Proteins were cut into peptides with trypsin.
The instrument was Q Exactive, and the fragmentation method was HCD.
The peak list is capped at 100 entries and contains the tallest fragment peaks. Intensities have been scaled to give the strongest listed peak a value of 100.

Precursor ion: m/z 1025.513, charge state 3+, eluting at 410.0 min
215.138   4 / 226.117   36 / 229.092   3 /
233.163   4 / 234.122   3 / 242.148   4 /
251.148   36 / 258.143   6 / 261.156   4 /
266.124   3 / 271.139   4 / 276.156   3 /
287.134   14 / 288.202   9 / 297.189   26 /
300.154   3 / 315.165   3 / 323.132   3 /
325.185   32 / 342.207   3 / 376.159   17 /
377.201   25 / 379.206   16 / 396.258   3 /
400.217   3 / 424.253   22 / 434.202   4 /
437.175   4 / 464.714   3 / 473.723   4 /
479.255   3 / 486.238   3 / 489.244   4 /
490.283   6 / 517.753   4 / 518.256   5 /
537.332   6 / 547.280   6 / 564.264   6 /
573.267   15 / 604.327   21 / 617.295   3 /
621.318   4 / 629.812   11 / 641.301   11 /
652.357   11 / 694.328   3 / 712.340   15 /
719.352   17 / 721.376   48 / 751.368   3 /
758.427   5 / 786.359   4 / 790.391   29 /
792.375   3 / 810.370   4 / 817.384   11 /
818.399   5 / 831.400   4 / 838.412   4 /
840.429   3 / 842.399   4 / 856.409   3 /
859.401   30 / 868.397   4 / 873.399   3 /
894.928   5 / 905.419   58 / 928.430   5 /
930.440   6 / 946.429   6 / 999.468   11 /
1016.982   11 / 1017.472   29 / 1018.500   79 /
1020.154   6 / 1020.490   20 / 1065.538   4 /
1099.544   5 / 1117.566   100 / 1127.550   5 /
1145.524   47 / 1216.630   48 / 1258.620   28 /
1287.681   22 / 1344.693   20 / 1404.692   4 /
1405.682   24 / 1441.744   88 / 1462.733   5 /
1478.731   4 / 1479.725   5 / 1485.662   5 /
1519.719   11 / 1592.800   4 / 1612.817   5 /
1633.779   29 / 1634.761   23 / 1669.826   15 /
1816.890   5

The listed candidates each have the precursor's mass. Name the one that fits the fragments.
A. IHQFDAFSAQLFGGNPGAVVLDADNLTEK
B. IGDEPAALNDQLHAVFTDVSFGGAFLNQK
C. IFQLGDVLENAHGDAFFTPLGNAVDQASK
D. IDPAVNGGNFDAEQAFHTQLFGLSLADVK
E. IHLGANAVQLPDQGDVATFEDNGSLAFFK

A; IHQFDAFSAQLFGGNPGAVVLDADNLTEK.

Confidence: 99%
Assigned peaks:
276.156,y2
377.201,y3
490.283,y4
604.327,y5
719.352,y6
790.391,y7
905.419,y8
1018.500,y9
1117.566,y10
1216.630,y11
1287.681,y12
1344.693,y13
1441.744,y14
721.376,y14 2+
1612.817,y16
1669.826,y17
1816.890,y18
251.148,b2
379.206,b3
641.301,b5
712.340,b6
859.401,b7
946.429,b8
473.723,b8 2+
1017.472,b9
1145.524,b10
573.267,b10 2+
1258.620,b11
629.812,b11 2+
1405.682,b12
1519.719,b14
1633.779,b15
817.384,b15 2+
258.143,y2-H2O
1099.544,y10-H2O
694.328,b6-H2O
928.430,b8-H2O
464.714,b8-H2O 2+
999.468,b9-H2O
564.264,b10-H2O 2+
751.368,b14-H2O 2+
1020.490,b20-NH3 2+
215.138,int. LT
226.117,int. PGA
229.092,int. GGN
233.163,int. LF-CO
242.148,int. QL
261.156,int. LF
266.124,int. HQ
287.134,int. SAQ
300.154,int. LDA
325.185,int. PGAV
376.159,int. FGGN
400.217,int. SAQL
424.253,int. PGAVV
434.202,int. FSAQ
537.332,int. PGAVVL